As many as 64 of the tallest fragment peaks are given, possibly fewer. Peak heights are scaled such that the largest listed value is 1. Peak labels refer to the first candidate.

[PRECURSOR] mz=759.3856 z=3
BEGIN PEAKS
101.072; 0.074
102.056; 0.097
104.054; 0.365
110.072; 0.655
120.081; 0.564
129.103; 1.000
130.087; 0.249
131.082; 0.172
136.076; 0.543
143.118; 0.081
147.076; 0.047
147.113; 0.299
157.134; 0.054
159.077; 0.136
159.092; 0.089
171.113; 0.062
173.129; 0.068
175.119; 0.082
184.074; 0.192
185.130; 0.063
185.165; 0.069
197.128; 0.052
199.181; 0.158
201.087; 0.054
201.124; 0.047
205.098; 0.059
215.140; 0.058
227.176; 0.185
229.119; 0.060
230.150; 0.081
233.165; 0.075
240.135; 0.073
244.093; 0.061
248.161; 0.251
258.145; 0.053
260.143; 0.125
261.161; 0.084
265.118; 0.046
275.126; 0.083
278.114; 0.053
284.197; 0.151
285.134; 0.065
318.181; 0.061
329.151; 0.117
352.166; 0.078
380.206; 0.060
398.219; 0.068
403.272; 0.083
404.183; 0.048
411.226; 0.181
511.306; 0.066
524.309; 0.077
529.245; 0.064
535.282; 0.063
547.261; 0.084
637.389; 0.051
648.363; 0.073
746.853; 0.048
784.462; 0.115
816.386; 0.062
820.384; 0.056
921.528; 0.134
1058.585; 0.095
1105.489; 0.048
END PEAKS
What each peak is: 147.113: y1; 248.161: y2; 411.226: y3; 524.309: y4; 637.389: y5; 784.462: y6; 921.528: y7; 1058.585: y8; 159.077: b2; 547.261: b5; 1105.489: b10; 746.853: b13^2+; 820.384: b14^2+; 129.103: y1-H2O; 130.087: y1-NH3; 230.150: y2-H2O; 529.245: b5-H2O; 131.082: a2; 157.134: int(AL-CO); 185.130: int(AL); 199.181: int(LI-CO); 201.087: int(EA); 227.176: int(LI); 233.165: int(FL-CO); 240.135: int(KE-H2O); 244.093: int(EN); 258.145: int(KE); 260.143: int(MK); 261.161: int(FL); 265.118: int(YT); 275.126: int(HH); 285.134: int(HF); 398.219: int(HFL); 511.306: int(HFLL); 535.282: int(IHHF); 102.056: imm(E); 104.054: imm(M); 110.072: imm(H); 120.081: imm(F); 136.076: imm(Y)
First choice: SAMKENMEALIHHFLLYTK
Confidence in the match: 90%
Other candidates: none found
Elemental formula: C103H162N26O28S2
Theoretical neutral mass: 2275.1493 Da
Precursor error: -6.3 ppm
Matched intensity: 79%
Bond coverage: 11 of 18
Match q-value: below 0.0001
Species: Neurospora crassa

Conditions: This sample is of Neurospora crassa origin. Sample details: strain: FGSC 2489; genotype: wild type; medium: Vogel's salts, pre-grown on 2% sucrose; treatment: D-galacturonic acid + L-rhamnose; dose: 1 mM each; time: 2 minute. The enzyme used for digestion was trypsin. Spectrometer: Q Exactive.